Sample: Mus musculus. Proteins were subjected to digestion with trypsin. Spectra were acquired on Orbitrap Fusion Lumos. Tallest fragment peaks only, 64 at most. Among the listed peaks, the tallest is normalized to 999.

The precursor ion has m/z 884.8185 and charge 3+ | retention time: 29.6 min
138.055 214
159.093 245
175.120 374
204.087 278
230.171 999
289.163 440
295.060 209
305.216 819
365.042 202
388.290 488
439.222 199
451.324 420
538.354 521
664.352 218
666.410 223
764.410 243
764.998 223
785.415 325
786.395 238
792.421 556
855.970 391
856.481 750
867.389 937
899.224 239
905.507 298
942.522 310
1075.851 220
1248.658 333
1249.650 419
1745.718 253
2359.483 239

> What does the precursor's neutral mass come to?
Neutral mass: 2651.434 Da; formula: (m/z − 1.00728) × 3.

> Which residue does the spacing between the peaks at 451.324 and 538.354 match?
A residue mass of 87.032, that of serine (S), matches the observed gap of 87.030.

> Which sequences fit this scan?
(+304.21)-SQSGQIK(+304.21)EEDFEQSK(+304.21)
Conf.: 99%

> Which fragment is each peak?
305.216 tag ion | 451.324 y1 | 538.354 y2 | 664.352 b4 | 666.410 y3 | 792.421 b5 | 855.970 b10++ | 905.507 b6 | 942.522 y5

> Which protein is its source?
Transcription factor 20 (Tcf20, Q9EPQ8), residues 952 to 966.

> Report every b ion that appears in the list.
b4, b5, b6 and b10.